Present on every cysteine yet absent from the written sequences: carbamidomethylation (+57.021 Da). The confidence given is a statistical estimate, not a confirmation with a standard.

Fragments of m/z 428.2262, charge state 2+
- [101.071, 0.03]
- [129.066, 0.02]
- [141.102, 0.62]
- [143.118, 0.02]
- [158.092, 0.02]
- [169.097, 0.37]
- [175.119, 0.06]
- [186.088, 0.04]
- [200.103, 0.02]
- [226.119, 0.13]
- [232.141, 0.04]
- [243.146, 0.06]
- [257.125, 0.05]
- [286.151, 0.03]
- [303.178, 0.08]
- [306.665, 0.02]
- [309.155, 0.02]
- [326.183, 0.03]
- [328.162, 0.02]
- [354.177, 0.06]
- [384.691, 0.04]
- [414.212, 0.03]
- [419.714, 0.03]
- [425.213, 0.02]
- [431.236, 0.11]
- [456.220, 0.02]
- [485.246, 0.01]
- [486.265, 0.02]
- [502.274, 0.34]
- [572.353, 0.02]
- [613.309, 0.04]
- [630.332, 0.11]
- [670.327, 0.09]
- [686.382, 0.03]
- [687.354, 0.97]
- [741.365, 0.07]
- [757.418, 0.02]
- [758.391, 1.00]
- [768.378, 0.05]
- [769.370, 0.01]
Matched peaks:
y1 +R: 175.119
y2 +G: 232.141
y3 +A: 303.178
y4 +Q: 431.236
y5 +A: 502.274
y6 +Q: 630.332
y7 +G: 687.354
y8 +A: 758.391
b2 +PA: 169.097
b3 +G: 226.119
b4 +Q: 354.177
b5 +A: 425.213
y1-NH3: 158.092
y3-NH3: 286.151
y4-NH3: 414.212
y5-NH3: 485.246
y6-NH3: 613.309
y7-NH3: 670.327
y8-NH3: 741.365
a2: 141.102
a4: 326.183
precursor-NH3²⁺: 419.714
int(AG): 129.066
int(GQ): 186.088
int(QA): 200.103
int(AGQ): 257.125
int(QAQ): 328.162
Q immonium: 101.071
ID: PAGQAQAGR
Match probability: 99%
Error: +2.3 ppm
Share of listed intensity explained: 93%
Bond coverage: 8 of 8
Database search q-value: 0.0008
Protein's organism: Ramazzottius varieornatus
Peptide ends: one end was not made by the enzyme

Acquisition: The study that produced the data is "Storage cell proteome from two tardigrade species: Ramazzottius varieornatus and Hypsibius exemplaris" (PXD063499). Species in the dataset: Ramazzottius varieornatus and Hypsibius exemplaris. Two tardigrade species with different desiccation tolerance were compared by proteomics of their isolated storage cells, aiming to identify protein differences that could explain the tolerance disparity. Storage cells were isolated from starved adult animals of each species. Conditions of this sample: material: storage cells; treatment: starved 48 h. The proteins underwent trypsin digestion. Mass spectrometer: Orbitrap Exploris 480. Fragmentation method: HCD.